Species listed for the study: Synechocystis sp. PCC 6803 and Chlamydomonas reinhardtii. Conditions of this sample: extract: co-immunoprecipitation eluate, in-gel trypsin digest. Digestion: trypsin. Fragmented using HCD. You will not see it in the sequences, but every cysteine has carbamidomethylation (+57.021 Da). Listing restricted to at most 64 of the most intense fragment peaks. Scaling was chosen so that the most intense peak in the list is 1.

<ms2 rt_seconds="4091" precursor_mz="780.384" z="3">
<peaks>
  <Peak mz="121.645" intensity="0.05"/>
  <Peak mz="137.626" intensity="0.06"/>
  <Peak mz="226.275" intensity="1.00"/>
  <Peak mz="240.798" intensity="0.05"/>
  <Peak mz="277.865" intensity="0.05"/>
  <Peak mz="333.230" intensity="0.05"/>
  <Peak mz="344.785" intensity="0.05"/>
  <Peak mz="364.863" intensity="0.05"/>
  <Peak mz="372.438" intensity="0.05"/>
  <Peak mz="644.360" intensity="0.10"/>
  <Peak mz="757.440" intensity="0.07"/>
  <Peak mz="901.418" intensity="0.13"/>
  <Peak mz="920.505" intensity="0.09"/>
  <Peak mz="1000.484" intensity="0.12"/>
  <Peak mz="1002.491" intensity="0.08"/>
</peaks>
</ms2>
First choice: RPTEVSCAVM(ox)SGQYLSPAELK
Estimated probability: 90%
Also possible: -
Formula: C99H163N27O34S2 | Monoisotopic mass: 2338.1297 Da | Share of listed intensity explained: 25% | Observed mass: 2338.130 Da | Order taken from the database: R1-A8, M10-Q13, S16-K21
Fragment matches:
901.418,b8
1000.484,b9
644.360,y6
920.505,y8
757.440,y7